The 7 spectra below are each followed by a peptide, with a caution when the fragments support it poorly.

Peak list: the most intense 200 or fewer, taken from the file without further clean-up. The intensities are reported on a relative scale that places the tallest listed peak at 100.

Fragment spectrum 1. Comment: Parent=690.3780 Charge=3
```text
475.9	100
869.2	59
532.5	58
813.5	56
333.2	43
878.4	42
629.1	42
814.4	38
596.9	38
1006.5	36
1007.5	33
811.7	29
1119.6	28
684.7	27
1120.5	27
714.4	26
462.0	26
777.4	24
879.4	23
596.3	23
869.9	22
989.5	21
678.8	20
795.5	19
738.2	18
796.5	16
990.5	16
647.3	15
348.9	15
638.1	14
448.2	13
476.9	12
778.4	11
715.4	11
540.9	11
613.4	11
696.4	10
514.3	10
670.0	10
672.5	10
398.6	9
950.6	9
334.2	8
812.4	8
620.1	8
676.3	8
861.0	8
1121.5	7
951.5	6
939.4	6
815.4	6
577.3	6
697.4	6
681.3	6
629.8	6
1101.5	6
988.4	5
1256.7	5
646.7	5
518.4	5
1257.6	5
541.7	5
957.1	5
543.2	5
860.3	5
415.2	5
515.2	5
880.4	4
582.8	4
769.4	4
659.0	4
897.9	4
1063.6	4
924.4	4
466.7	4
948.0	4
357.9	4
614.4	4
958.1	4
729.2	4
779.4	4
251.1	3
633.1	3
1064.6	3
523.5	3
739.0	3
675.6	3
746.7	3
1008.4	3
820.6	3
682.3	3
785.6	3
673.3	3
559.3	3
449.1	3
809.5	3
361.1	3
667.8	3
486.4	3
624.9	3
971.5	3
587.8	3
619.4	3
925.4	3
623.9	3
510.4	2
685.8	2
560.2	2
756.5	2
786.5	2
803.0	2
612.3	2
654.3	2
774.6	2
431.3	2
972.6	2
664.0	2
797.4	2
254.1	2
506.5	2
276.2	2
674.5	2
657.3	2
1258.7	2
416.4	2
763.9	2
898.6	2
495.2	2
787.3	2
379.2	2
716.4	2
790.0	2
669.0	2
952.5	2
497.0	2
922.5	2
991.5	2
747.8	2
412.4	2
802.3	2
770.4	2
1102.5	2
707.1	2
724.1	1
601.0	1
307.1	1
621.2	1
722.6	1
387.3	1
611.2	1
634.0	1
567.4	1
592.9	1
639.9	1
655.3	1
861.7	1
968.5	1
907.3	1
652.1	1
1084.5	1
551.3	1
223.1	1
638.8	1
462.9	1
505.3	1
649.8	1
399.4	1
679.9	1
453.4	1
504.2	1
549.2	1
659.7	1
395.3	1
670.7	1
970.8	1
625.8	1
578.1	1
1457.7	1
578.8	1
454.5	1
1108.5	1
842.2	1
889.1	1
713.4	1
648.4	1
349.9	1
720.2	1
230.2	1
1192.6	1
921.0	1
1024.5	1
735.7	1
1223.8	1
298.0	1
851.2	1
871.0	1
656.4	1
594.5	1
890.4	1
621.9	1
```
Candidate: (tmt)-GQVVTVHLQTSLEN(deam)GTR
Match confidence: confident
Error: +0.3 ppm; Protein: Peptidyl-prolyl cis-trans isomerase FKBP8 (FKBP8, Q14318); Protein positions: 120-136; Organism: Homo sapiens; Order taken from the database: G1-Q2, S11-L12, G15-T16
Marked peaks: 333.2 y3; 415.2 b2; 416.4 b2 isotope; 448.2 y4; 449.1 y4 isotope; 475.9 b7++; 514.3 b3; 515.2 b3 isotope; 532.5 b8++; 577.3 y5; 596.3 b9++ or b4-NH3; 613.4 b4; 614.4 b4 isotope; 629.1 y11++; 638.1 b10-H2O++; 647.3 b10++; 678.8 y12++; 684.7 precursor-H2O+++; 696.4 b5-H2O; 714.4 b5; 715.4 b5 isotope; 738.2 b12-H2O++; 777.4 y7; 795.5 b6-H2O; 811.7 b13++; 813.5 b6; 869.2 b14++; 878.4 y8; 879.4 y8 isotope; 948.0 b16++; 950.6 b7; 951.5 b7 isotope; 989.5 y9-NH3; 990.5 y9-NH3 isotope; 1006.5 y9; 1063.6 b8; 1064.6 b8 isotope; 1119.6 y10; 1256.7 y11; 1257.6 y11 isotope

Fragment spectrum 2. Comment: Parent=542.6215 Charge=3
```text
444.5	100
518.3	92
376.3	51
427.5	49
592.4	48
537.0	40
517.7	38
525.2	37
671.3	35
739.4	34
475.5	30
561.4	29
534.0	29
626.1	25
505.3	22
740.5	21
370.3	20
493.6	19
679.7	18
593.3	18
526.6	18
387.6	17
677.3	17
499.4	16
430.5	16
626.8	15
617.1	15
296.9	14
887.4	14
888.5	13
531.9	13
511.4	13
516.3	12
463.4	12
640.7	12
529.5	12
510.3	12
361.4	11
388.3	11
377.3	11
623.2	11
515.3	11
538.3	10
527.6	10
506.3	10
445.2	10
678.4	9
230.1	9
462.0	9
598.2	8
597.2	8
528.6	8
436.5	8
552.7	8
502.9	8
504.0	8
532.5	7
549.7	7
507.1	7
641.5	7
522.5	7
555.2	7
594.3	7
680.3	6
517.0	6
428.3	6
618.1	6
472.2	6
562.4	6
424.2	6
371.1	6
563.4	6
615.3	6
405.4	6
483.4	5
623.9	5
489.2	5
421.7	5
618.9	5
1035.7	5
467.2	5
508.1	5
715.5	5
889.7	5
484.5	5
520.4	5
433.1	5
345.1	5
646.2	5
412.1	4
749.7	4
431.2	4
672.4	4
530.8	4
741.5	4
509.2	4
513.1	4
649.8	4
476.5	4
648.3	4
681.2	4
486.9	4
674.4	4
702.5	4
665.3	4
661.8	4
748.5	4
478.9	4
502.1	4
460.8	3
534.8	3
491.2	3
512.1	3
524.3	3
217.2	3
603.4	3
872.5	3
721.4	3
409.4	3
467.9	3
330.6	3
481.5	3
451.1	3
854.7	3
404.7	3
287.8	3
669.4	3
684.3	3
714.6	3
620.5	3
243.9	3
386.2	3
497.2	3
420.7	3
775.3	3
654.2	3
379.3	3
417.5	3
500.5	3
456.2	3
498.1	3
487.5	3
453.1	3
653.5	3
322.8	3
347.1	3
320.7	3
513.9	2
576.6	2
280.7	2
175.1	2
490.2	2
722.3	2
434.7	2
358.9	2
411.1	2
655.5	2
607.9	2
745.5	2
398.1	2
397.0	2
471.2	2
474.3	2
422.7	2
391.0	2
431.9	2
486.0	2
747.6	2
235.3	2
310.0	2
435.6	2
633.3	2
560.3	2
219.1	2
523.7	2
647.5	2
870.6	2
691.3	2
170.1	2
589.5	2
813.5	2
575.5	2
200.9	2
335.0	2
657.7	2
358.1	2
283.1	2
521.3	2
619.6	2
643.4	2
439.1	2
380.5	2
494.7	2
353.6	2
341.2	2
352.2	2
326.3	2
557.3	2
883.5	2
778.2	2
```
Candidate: DRYGGQPLFSEK(tmt)
Match confidence: confident
Error: +0.9 ppm; Protein: Heterogeneous nuclear ribonucleoprotein U-like protein 2 (HNRNPUL2, Q1KMD3); Protein positions: 262-273; Organism: Homo sapiens; Order taken from the database: D1-Q6
Marked peaks: 296.9 y3++; 370.3 y4++; 376.3 y1; 377.3 y1 isotope; 387.6 b7++; 444.5 b8++; 475.5 y6++; 505.3 y2; 506.3 y2 isotope; 517.7 b9++; 537.0 precursor-H2O+++; 561.4 b10++; 592.4 y3; 593.3 y3 isotope; 626.1 b11++; 677.3 b6; 678.4 b6 isotope; 739.4 y4; 740.5 y4 isotope; 887.4 b8

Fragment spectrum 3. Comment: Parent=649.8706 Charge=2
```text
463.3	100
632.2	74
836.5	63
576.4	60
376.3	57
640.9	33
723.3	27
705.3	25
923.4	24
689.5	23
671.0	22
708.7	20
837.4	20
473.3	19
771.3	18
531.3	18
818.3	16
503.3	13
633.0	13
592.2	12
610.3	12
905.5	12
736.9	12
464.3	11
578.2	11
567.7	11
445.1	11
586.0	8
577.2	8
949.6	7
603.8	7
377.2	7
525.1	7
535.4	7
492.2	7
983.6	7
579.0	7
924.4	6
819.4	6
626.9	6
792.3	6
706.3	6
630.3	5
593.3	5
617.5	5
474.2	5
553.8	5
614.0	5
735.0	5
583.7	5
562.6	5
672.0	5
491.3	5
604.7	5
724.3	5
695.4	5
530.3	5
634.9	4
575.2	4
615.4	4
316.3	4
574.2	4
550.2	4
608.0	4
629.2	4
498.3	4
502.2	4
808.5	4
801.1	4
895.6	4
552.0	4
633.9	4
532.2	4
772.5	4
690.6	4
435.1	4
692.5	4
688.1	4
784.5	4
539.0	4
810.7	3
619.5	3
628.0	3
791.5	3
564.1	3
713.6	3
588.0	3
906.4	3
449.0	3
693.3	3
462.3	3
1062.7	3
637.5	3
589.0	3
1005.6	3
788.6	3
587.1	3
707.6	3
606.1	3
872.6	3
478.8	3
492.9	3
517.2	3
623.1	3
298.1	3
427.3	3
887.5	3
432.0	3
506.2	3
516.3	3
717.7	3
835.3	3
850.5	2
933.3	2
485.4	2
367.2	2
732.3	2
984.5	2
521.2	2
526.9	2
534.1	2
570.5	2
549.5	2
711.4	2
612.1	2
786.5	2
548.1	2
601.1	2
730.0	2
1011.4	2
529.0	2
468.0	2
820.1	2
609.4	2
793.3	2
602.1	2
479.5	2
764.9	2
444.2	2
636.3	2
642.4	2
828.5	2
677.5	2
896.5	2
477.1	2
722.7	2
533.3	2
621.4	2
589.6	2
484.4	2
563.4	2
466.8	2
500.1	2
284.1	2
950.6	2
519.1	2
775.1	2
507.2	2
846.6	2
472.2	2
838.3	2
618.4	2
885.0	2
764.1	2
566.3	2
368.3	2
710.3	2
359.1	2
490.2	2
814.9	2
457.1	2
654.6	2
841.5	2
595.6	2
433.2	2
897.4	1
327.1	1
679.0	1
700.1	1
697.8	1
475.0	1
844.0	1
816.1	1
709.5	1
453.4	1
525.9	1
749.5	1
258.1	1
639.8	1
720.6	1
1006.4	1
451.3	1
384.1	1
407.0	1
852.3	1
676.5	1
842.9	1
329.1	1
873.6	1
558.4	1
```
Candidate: EWFFLISK(tmt)
Match confidence: tentative
Could also be: EWFFLLSK(tmt), tentative
Mass alone cannot separate the I and L versions.
Marked peaks under the best match: 298.1 b2-H2O; 376.3 y1; 377.2 y1 isotope; 445.1 b3-H2O; 463.3 y2; 464.3 y2 isotope; 576.4 y3; 577.2 y3 isotope; 592.2 b4-H2O; 593.3 b4-H2O isotope; 610.3 b4; 640.9 precursor-H2O++; 689.5 y4; 690.6 y4 isotope; 705.3 b5-H2O; 706.3 b5-H2O isotope; 723.3 b5; 724.3 b5 isotope; 836.5 y5 or b6; 905.5 b7-H2O; 906.4 b7-H2O isotope; 923.4 b7; 924.4 b7 isotope; 983.6 y6; 984.5 y6 isotope

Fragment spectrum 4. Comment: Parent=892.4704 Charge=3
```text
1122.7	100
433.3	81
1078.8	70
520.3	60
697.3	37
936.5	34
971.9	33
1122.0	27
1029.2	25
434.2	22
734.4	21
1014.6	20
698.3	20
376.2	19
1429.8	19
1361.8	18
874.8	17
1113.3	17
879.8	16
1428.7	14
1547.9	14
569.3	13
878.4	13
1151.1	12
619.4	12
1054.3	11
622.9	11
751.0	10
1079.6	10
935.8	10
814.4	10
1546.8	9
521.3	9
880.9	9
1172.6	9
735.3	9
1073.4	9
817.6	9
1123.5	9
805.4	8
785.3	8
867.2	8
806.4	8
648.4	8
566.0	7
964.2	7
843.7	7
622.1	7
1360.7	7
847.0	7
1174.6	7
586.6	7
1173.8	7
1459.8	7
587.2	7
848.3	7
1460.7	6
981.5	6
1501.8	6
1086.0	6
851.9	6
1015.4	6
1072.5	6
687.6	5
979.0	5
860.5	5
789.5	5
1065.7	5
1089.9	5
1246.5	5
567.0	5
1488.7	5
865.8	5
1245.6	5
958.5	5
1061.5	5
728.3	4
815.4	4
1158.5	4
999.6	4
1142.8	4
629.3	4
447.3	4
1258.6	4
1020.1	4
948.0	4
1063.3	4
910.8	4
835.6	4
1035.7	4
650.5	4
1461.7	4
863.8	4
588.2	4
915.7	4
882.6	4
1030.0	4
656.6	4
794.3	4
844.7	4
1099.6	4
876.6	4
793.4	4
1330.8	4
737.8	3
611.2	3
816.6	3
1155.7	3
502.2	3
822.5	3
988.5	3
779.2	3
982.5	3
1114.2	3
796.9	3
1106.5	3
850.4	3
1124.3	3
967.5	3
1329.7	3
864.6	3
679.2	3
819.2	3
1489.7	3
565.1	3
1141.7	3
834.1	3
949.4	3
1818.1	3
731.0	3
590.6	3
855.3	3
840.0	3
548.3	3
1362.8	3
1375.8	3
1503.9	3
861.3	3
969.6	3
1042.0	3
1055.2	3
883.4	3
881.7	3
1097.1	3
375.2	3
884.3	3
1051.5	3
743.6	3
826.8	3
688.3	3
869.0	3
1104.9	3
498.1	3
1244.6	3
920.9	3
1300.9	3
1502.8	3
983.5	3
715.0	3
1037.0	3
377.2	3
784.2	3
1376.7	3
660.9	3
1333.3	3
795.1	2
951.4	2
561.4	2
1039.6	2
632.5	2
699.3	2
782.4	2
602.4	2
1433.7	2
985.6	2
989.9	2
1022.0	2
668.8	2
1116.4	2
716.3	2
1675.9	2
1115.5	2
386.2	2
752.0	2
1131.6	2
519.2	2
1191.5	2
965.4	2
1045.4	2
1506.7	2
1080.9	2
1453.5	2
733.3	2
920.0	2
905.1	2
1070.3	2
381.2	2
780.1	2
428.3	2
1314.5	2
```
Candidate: SPELAAQPSTYLAVAEELADVSGK(tmt)
Match confidence: confident
Error: -0.4 ppm; Protein: Retinol dehydrogenase 13 (RDH13, Q8NBN7); Protein positions: 263-286; Organism: Homo sapiens; Order taken from the database: S1-A6, S9-L12, A13-V14, A15-E17
Marked peaks: 376.2 y1; 377.2 y1 isotope; 433.3 y2; 434.2 y2 isotope; 520.3 y3; 521.3 y3 isotope; 569.3 b6; 619.4 y4; 697.3 b7; 698.3 b7 isotope; 734.4 y5; 735.3 y5 isotope; 794.3 b8; 805.4 y6; 879.8 b17++; 935.8 b18++; 971.9 b19++; 1029.2 b20++; 1054.3 y18++; 1078.8 b21++; 1122.0 b22++; 1172.6 y21-H2O++; 1258.6 b12; 1428.7 b14

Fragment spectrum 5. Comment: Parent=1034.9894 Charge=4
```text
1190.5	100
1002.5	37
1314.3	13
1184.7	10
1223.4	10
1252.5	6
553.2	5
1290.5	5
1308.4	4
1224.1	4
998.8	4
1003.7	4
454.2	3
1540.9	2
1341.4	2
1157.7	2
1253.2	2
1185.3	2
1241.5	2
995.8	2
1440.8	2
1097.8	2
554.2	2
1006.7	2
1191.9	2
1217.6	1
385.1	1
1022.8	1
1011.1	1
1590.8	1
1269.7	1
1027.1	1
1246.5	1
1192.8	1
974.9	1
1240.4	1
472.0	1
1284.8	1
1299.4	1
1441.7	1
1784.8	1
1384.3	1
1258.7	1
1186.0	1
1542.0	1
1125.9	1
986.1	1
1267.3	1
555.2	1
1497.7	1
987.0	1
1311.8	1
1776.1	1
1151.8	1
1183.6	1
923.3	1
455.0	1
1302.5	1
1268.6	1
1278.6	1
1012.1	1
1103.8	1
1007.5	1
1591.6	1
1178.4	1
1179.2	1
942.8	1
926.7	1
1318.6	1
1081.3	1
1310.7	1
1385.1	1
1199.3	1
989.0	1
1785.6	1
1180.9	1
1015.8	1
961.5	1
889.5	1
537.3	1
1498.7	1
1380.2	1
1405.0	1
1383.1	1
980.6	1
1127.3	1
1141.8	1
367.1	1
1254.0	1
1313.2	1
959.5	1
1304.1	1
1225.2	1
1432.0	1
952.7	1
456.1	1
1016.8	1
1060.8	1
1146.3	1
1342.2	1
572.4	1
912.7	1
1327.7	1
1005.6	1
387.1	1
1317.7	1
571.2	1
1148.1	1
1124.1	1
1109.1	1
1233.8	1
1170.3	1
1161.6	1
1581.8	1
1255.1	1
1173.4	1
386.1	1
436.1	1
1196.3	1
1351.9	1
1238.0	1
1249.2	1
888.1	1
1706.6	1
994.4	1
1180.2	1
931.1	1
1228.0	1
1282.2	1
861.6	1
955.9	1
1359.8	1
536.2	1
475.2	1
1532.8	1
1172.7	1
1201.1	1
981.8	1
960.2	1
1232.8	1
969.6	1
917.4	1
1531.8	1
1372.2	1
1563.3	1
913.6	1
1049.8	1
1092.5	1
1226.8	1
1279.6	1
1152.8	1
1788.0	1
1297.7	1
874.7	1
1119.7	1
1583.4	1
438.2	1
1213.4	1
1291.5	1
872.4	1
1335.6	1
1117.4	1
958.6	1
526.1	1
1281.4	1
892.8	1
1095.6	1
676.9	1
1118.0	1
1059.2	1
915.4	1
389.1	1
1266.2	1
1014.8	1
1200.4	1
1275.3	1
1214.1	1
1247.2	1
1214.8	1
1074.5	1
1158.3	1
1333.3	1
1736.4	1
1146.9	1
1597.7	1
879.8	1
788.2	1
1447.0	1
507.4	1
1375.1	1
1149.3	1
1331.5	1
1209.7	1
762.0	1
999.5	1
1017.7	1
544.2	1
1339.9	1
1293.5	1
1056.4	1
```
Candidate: (tmt)-M(ox)SQSSGSGDGNDDEATTSK(tmt)DGGFSSPSPSAAAAAQEVR via the M+3 peak
Match confidence: doubtful
Marked peaks: 1157.7 y12; 1223.4 b20++; 1224.1 y36+++; 1252.5 y24-H2O++; 1341.4 y14

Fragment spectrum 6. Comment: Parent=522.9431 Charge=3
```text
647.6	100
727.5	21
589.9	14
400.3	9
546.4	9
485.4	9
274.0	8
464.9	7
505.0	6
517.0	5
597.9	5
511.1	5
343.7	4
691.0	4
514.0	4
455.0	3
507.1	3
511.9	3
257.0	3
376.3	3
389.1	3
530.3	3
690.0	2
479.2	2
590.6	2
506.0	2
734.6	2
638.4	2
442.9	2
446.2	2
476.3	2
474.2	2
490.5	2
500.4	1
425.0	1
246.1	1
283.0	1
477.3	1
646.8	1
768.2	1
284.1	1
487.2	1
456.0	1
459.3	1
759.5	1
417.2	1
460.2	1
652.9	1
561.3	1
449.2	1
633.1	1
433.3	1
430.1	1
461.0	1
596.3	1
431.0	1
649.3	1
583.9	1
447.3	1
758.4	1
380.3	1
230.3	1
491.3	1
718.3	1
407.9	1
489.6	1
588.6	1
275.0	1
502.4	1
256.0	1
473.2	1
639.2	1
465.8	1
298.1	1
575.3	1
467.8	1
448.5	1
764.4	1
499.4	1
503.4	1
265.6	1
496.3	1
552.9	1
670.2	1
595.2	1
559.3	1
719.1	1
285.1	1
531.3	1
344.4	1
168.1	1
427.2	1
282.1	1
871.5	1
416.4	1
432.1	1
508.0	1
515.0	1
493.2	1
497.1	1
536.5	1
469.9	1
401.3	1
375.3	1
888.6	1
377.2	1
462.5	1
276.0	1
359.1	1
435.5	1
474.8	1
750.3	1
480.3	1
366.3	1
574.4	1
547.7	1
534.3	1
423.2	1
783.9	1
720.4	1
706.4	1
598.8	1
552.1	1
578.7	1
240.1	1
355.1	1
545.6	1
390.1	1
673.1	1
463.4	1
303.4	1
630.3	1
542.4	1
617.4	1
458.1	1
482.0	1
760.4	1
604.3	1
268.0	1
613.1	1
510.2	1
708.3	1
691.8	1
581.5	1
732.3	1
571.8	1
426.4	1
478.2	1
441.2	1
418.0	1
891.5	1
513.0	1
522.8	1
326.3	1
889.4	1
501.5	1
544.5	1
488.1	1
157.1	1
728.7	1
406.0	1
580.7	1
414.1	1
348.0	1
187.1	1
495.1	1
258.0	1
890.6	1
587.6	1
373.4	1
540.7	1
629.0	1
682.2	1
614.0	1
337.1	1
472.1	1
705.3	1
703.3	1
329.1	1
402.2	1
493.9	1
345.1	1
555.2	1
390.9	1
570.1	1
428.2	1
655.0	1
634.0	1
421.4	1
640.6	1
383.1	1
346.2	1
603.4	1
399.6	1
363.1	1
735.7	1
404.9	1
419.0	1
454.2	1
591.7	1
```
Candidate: LC(cam)DSYEIRPGK(tmt)
Match confidence: confident
Error: +0.0 ppm; Protein: Heterogeneous nuclear ribonucleoprotein R (HNRNPR, O43390); Protein positions: 225-235; Organism: Homo sapiens; Order taken from the database: P9-G10
Marked peaks: 274.0 b2; 343.7 y4++; 376.3 y1; 377.2 y1 isotope; 389.1 b3; 390.1 b3 isotope; 400.3 y5++; 464.9 y6++; 485.4 y10+++; 517.0 precursor-H2O+++; 530.3 y3; 531.3 y3 isotope; 546.4 y7++; 589.9 y8++; 647.6 y9++; 727.5 y10++

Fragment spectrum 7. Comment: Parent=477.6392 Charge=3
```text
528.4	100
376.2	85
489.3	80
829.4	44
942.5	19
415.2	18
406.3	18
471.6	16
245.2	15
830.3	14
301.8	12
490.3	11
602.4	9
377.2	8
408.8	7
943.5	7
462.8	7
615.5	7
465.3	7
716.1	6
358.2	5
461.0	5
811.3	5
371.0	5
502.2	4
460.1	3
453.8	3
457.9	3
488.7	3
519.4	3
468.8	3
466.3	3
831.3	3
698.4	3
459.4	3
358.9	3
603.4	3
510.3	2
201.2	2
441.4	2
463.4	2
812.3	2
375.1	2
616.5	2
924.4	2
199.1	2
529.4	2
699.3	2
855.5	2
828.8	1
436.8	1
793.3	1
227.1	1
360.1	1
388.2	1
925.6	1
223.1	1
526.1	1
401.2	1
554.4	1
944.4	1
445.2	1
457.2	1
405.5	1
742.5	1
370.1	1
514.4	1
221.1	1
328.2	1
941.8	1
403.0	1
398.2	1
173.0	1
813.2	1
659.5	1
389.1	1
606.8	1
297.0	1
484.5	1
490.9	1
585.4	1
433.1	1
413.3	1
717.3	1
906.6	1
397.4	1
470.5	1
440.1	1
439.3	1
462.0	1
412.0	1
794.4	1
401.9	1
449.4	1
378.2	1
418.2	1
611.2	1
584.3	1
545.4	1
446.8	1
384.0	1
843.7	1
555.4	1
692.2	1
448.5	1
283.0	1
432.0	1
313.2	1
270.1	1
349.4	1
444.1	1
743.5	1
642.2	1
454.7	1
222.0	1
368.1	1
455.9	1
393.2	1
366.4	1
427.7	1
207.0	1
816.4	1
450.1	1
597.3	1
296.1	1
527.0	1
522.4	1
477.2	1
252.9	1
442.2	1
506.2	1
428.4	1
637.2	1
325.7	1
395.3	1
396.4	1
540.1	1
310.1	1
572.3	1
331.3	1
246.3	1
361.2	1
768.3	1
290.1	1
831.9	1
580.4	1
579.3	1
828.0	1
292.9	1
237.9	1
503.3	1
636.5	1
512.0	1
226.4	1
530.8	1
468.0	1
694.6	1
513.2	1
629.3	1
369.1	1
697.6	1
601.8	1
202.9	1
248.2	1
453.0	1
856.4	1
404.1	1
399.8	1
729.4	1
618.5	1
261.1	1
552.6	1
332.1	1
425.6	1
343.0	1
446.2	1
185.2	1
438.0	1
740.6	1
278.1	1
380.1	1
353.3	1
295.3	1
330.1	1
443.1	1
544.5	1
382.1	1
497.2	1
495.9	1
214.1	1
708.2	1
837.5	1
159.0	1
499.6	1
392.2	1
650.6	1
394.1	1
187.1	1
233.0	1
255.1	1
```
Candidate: LSSDVLTLLIK(tmt)
Match confidence: confident
Error: -0.1 ppm; Protein: Lon protease homolog, mitochondrial (LONP1, P36776); Protein positions: 691-701; Organism: Homo sapiens; Order taken from the database: L1-S2, S3-V5, T7-L8
Marked peaks: 201.2 b2; 245.2 y2++; 301.8 y3++; 376.2 y1; 377.2 y1 isotope; 406.3 b8-H2O++; 408.8 y5++; 415.2 b8++; 462.8 b9-H2O++; 465.3 y6++; 489.3 y2; 490.3 y2 isotope; 502.2 b5; 503.3 b5 isotope; 519.4 b10-H2O++; 528.4 b10++; 602.4 y3; 603.4 y3 isotope; 829.4 b8; 830.3 b8 isotope; 942.5 b9; 943.5 b9 isotope

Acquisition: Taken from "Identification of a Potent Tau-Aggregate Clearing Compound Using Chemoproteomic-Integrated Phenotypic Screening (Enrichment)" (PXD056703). The material is from Homo sapiens. Live SH-SY5Y cells treated with probe (5 µM) ± competitor (25 µM) 30 min; lysis, CuAAC click to biotin-azide, MeOH/CHCl3 precipitation, reduction/alkylation, streptavidin enrichment, on-bead trypsin digestion, TMT labelling, fractionation; Orbitrap Fusion Lumos. Conditions of this sample: strain: SH-SY5Y; material: cell lysate; extract: streptavidin enrichment of probe-labelled proteins. enzyme=trypsin. Peptides were fragmented with CID and the spectra were recorded on Orbitrap Fusion Lumos. Expect fragment mass errors of up to 0.5 m/z.